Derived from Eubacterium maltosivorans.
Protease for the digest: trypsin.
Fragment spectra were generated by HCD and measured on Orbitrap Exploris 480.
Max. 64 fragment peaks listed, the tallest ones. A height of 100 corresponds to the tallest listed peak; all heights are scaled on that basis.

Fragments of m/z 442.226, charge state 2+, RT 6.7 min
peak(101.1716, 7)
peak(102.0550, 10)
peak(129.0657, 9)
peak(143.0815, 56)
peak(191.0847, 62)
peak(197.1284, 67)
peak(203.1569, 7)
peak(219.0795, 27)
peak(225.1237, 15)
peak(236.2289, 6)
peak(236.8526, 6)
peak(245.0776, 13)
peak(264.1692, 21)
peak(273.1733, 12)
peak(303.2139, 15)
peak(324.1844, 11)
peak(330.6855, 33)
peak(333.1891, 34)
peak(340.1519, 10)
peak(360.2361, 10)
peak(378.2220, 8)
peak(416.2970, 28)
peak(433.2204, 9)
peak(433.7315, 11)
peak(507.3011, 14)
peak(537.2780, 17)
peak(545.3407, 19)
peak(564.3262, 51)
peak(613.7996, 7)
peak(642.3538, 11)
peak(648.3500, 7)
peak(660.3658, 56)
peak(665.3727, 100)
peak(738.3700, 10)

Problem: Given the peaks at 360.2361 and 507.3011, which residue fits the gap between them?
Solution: Difference 147.0650, in line with phenylalanine (F) (residue mass 147.0684).

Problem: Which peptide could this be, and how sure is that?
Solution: SMTGFGRK (confidence 0.99)

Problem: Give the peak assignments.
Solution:
m/z 191.0847: a2
m/z 219.0795: b2
m/z 303.2139: y2
m/z 324.1844: y6-H2O++
m/z 333.1891: y6++
m/z 360.2361: y3
m/z 433.2204: precursor-H2O++
m/z 507.3011: y4
m/z 564.3262: y5
m/z 648.3500: y6-NH3
m/z 665.3727: y6

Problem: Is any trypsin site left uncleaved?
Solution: The sequence shows 1: after R7.

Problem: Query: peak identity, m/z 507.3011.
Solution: mz=507.3011; ion=y4; description=the last 4 residues (FGRK), charge 1+

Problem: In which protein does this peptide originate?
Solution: YicC family protein (CPZ25_006725, A0A4P9C8D9), residues 3 to 10.